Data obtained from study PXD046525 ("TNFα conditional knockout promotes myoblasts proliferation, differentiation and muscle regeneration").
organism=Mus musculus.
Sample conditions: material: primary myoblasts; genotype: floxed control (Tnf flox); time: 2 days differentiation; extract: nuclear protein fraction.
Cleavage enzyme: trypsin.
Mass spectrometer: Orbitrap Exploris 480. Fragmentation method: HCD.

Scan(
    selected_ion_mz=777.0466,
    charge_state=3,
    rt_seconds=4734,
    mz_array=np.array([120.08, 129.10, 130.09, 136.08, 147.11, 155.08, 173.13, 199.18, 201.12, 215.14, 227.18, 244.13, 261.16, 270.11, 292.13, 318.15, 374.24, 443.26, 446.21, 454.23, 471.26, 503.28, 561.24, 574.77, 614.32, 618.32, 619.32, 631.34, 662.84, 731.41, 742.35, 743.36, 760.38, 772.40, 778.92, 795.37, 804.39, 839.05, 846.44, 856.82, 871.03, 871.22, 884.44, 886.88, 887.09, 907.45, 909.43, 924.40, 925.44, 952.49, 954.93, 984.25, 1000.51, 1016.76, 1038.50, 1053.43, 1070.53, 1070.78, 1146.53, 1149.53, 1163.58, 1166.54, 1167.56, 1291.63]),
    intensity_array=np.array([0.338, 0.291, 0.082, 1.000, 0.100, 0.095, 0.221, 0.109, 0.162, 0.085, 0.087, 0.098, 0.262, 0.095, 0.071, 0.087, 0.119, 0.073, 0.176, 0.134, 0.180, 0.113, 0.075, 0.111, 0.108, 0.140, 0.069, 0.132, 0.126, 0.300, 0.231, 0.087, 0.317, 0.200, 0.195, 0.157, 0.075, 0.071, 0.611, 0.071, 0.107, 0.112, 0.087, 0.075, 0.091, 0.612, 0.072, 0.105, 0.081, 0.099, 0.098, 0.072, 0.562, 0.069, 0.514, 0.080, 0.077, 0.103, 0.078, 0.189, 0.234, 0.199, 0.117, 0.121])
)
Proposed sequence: KDNIFIDPGYQMFEQELNK
Posterior probability: 99%
Mods: none
Calculated mass: 2328.1096 Da
Error: +3.6 ppm
Intensity explained: 71%
Bonds covered: 15 of 18
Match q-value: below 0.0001
From protein: Zinc finger MYM-type protein 2 (Zmym2, Q9CU65)
Residues: 1158-1176
Taxon: Mus musculus
Observed mass: 2328.118 Da
Fragment ions: 147.11 is y1 | 261.16 is y2 | 374.24 is y3 | 503.28 is y4 | 631.34 is y5 | 760.38 is y6 | 907.45 is y7 | 454.23 is y7^2 | 1038.50 is y8 | 1166.54 is y9 | 742.35 is y12^2 | 244.13 is b2 | 471.26 is b4 | 618.32 is b5 | 731.41 is b6 | 846.44 is b7 | 1000.51 is b9 | 1163.58 is b10 | 1291.63 is b11 | 129.10 is y1-H2O | 130.09 is y1-NH3 | 614.32 is y5-NH3 | 743.36 is y6-NH3 | 1149.53 is y9-NH3 | 574.77 is y9-H2O^2 | 1146.53 is b10-NH3 | 443.26 is a4 | 155.08 is int. PG | 270.11 is int. DPG | 292.13 is int. YQ | 318.15 is int. PGY | 446.21 is int. PGYQ | 120.08 is Imm-F | 136.08 is Imm-Y